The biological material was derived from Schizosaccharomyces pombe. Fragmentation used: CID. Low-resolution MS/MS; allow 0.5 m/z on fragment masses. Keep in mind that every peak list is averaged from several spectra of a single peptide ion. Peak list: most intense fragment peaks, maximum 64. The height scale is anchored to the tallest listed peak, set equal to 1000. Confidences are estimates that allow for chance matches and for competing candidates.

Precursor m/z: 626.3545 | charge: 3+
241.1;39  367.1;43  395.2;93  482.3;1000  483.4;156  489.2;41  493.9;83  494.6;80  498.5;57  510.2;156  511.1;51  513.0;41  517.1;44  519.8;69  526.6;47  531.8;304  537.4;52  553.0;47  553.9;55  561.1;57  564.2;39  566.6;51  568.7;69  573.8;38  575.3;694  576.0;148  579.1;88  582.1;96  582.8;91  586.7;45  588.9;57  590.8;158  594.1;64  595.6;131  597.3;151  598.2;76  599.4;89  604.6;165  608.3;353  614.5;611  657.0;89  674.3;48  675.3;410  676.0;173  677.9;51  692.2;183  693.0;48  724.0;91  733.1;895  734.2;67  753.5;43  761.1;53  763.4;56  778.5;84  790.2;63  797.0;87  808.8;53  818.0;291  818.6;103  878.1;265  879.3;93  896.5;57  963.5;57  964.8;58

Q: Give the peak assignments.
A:
  753.5 y_6
  963.5 y_8 +PL
  482.3 y_8++
  531.8 y_9++ +V
  575.3 y_10++ +S
  675.3 y_12++ +SL
  733.1 y_13++ +D
  818.0 y_15++ +GL
  599.4 y_5-NH3
  724.0 y_13-H2O++
  395.2 b_4-H2O
  510.2 b_5-H2O
  597.3 b_6-H2O
  896.5 b_9-H2O
  511.1 b_5-H2O iso1
  598.2 b_6-H2O iso1

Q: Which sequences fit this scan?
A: ELGLDSLSVPLHLLQSR (almost certain, 99%)

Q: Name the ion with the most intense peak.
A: The ion y_8++ accounts for m/z 482.3: the last 8 residues (PLHLLQSR), charge 2+.

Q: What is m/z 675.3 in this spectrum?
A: You are looking at y_12++ at m/z 675.3, which corresponds to the last 12 residues (SLSVPLHLLQSR), charge 2+.

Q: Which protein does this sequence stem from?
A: SAGA complex subunit Spt7 (spt7, P87152), residues 859 to 875.

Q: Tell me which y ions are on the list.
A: y6, y8, y9, y10, y12, y13 and y15.